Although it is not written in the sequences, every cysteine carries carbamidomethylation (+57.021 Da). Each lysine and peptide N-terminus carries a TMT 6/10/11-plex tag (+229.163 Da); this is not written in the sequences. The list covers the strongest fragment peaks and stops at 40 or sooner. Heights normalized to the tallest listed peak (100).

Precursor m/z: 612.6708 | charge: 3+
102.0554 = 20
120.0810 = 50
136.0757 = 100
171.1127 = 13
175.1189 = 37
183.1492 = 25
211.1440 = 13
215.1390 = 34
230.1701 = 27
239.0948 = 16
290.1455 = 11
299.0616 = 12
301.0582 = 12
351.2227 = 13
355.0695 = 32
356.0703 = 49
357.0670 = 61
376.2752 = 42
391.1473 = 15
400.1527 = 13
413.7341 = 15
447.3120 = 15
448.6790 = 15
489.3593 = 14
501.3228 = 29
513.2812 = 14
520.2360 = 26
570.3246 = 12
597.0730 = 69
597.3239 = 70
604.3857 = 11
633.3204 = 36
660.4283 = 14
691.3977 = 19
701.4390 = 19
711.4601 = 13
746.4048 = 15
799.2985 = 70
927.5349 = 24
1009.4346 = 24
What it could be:
#1 IGTPLSEYLLTEDR	almost certain, 99%
Modified residues: only the fixed ones
Calculated monoisotopic mass: 1834.9879 Da
Matched intensity: 30%
Cleavages seen: 8 of 13
Organism: Oceanidesulfovibrio marinus
Neutral mass: 1834.991 Da
Stretches of unproven order: I1-T3, P4-L5, S6-E7, T11-E12
Annotation: immonium E = 102.0554 | immonium Y = 136.0757 | y(1) = 175.1189 | cleaved tag = 230.1701 | y(2) = 290.1455 | b(3) = 501.3228 | y(4) = 520.2360 | y(5) = 633.3204 | b(5) = 711.4601 | y(6) = 746.4048 | b(7) = 927.5349

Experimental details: Sample source (organism): Oceanidesulfovibrio marinus. The sample: run type: fraction series; strain: CS1; material: cells. Peptides were generated by digestion with trypsin. Precursors were fragmented using HCD; instrument: Q Exactive Plus.